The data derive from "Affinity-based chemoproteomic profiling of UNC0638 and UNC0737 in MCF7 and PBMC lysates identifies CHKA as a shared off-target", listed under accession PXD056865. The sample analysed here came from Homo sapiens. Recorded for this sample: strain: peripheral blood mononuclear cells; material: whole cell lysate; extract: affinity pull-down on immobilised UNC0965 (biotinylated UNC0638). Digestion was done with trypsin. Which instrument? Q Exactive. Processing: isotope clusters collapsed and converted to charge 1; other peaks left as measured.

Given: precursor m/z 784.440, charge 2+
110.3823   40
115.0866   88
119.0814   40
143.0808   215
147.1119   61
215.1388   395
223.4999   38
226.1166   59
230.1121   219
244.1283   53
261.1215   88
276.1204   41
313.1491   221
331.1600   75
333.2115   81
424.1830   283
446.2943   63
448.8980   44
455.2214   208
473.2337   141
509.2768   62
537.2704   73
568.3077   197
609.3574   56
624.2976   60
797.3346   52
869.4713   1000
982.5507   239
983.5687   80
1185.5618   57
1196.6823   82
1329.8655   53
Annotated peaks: 147.1119 y1+, 333.2115 y3+, 446.2943 y4+, 609.3574 y5+, 869.4713 y7+, 982.5507 y8+, 1196.6823 y10+, 143.0808 b1+, 244.1283 b2+, 473.2337 b4+, 226.1166 b2-H2O+, 455.2214 b4-H2O+, 568.3077 b5-H2O+, 115.0866 a1+, 215.1388 internal-TL, 230.1121 internal-TQ, 261.1215 internal-PY, 313.1491 internal-TQT-H2O, 331.1600 internal-TQT, 424.1830 internal-PYY, 537.2704 internal-IPYY, 624.2976 internal-PYYIS
Proposed peptides:
1. [Carbamyl]-VTQTLIPYYISVK	0.90
Formula: C74H118N16O21 | Calculated monoisotopic mass: 1566.8657 Da | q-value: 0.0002 | Protein: Multimerin-1 (MMRN1, Q13201) | Species: Homo sapiens | Residues the ladder does not order: P7-Y8, S11-V12